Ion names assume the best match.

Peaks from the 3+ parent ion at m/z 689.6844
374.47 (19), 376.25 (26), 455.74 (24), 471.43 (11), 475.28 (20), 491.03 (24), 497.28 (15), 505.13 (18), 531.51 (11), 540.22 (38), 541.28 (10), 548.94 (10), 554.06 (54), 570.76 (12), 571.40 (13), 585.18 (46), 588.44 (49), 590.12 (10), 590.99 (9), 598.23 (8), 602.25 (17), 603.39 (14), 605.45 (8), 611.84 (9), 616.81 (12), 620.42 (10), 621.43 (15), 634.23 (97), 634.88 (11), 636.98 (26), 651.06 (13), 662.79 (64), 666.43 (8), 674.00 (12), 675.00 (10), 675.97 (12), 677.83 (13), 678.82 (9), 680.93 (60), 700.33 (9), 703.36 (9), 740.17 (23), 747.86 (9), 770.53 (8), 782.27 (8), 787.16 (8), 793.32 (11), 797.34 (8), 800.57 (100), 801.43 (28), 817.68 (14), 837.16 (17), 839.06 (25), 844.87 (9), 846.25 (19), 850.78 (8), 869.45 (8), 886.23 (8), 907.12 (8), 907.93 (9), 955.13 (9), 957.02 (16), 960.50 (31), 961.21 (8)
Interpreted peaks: 376.25 [y1 +K(tmt)]; 475.28 [y2 +V]; 588.44 [y3 +L]; 703.36 [y4 +D]; 800.57 [y5 +P]; 960.50 [y6 +C(cam)]; 611.84 [y8^2+ +YV]; 554.06 [b6^2+]; 634.23 [b7^2+ +C(cam)]; 571.40 [y3-NH3]; 497.28 [b2-H2O]; 455.74 [b5-H3PO4^2+]; 585.18 [b7-H3PO4^2+]; 747.86 [b10-H3PO4^2+]; 797.34 [b11-H3PO4^2+]; 801.43 [y5 iso1]
Top candidate: (tmt)-ERYS(ph)YVC(cam)PDLVK(tmt) [very likely, 95%]
PTMs: a TMT 6/10/11-plex tag on the N-terminus, phosphorylation on S4, carbamidomethylation on C7 and a TMT 6/10/11-plex tag on K12
Formula: C84[13C]8H146N19[15N]2O28PS
Explained intensity: 43%
Protein match: Actin-related protein 3 (ACTR3, P61158)
Protein positions: 229-240
Precursor neutral mass: 2066.031 Da

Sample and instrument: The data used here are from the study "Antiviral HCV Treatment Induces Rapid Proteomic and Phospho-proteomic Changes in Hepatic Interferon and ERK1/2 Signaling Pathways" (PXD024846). The sample under study is from Homo sapiens. The study asks how the liver proteome and phosphoproteome change when chronic hepatitis C is treated with direct-acting antivirals. Paired liver biopsies from 8 patients, taken before and immediately after treatment, were TMT-labelled and analysed for global proteins and phosphopeptides. The sample: material: liver biopsy; clinical group: chronic hepatitis C virus infection; treatment: before and after direct-acting antiviral therapy mixed in TMT plex. Acquisition instrument: Orbitrap Fusion. Fragment masses are of low resolution, good to about 0.5 m/z.